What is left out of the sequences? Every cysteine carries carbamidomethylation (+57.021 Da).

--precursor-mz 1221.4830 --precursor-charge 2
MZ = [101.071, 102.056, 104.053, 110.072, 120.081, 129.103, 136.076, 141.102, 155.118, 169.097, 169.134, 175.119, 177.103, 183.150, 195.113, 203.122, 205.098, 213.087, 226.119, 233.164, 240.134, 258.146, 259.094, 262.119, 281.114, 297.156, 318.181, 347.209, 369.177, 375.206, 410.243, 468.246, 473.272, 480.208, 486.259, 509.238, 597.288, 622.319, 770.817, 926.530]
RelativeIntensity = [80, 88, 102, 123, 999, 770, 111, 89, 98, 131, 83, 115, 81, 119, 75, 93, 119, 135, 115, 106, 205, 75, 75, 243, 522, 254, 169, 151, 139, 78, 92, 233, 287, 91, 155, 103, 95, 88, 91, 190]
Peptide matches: {"EEKVEEKEES[+79.9663]DEDMGFGLFD": "60%", "other": "40%"}
Explained peaks:
  120.081 imm(F)
  281.114 y(2)
  262.119 internal GFG
  468.246 b(4)-H2O
  318.181 internal FGL
  486.259 b(4)
  369.177 b(3)-H2O
  104.053 imm(M)
  597.288 b(5)-H2O
  102.056 a(1)
  259.094 b(2)

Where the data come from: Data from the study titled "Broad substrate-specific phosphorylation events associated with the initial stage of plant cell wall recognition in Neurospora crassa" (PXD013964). Sample from Neurospora crassa. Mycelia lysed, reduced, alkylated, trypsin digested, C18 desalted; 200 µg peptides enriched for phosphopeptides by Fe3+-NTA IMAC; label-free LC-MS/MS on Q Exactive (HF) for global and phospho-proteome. Sample conditions: strain: FGSC 2489; genotype: wild type; medium: Vogel's salts, pre-grown on 2% sucrose; treatment: D-glucose; dose: 2 mM; time: 2 minute; extract: IMAC phosphopeptide enrichment. Protease used: trypsin.